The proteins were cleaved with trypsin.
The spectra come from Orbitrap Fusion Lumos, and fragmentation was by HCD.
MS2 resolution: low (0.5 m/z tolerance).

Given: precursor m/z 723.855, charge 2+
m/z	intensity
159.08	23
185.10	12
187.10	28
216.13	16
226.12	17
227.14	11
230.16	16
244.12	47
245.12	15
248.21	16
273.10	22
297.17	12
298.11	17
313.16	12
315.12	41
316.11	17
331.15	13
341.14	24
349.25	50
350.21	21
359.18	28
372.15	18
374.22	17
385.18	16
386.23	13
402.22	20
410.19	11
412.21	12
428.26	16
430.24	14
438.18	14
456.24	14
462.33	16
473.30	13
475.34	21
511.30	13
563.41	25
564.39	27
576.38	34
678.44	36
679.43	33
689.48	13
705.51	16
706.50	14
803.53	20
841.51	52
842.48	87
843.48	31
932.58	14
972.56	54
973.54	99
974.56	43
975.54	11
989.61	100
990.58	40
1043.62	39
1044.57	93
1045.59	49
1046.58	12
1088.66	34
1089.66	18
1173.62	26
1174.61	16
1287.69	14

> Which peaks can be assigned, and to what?
374.22: y3 | 475.34: y4 | 576.38: y5 | 689.48: y6 | 803.53: y7 | 402.22: y7^2 | 932.58: y8 | 989.61: y9 | 1088.66: y10 | 230.16: b3 | 359.18: b4 | 972.56: b10 | 341.14: b4-H2O | 331.15: a4 | 430.24: a5 | 990.58: y9 13C | 1089.66: y10 13C

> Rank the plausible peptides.
GDGEVGENITTNLK
Est. probability: 0.99
Not ruled out: none in contention

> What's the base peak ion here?
Identity of m/z 989.61: y9 - the last 9 residues (GENITTNLK), charge 1+.

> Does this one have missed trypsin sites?
It has none.